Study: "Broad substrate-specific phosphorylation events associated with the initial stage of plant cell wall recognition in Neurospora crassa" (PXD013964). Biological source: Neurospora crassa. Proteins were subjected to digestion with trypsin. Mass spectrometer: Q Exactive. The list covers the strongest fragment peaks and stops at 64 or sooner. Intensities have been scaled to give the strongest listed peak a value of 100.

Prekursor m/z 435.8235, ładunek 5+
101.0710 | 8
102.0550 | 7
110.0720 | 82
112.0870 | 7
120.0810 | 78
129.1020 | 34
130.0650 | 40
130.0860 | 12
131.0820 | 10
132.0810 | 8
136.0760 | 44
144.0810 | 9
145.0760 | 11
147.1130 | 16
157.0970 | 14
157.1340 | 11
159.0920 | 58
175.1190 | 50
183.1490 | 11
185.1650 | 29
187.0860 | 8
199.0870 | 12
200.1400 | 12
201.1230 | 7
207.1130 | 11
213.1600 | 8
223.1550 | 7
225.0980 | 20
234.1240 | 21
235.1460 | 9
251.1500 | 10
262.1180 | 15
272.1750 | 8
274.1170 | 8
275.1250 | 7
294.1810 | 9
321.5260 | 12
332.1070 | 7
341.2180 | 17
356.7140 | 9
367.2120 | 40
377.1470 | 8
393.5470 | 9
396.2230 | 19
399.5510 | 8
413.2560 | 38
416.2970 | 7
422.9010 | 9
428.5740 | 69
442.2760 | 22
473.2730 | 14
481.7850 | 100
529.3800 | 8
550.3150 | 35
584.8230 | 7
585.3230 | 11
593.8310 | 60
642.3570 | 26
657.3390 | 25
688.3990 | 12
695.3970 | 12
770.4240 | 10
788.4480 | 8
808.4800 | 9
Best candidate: NFDESWIPSHHLNRPVAR [99%]
Mods: none
Chemical formula: C97H143N31O27
Theoretical neutral mass: 2174.0770 Da
Precursor error: +1.9 ppm
Bonds covered: 10 of 17
Protein match: Signal sequence receptor alpha chain (NCU01146, Q1K756)
Taxon: Neurospora crassa
Residues the ladder does not order: N1-F2, E4-I7, N13-R14, P15-A17
Fragment assignments: 102.06 Imm-E, 110.07 Imm-H, 112.09 Imm-R-NH3, 120.08 Imm-F, 159.09 Imm-W, 175.12 y1, 223.16 internal HL-CO, 225.10 internal SH, 234.12 a2, 251.15 internal HL, 262.12 b2, 274.12 internal SW, 275.13 internal HH, 321.53 y8 3+, 332.11 internal DES, 356.71 y6 2+, 367.21 y9 3+, 377.15 b3, 396.22 y10 3+, 413.26 y7 2+, 428.57 y11 3+, 442.28 y4, 473.27 y8-NH3 2+, 481.79 y8 2+, 550.32 y9 2+, 584.82 y10-H2O 2+, 585.32 y10-NH3 2+, 593.83 y10 2+, 642.36 y11 2+, 695.40 y6-NH3, 808.48 y7-NH3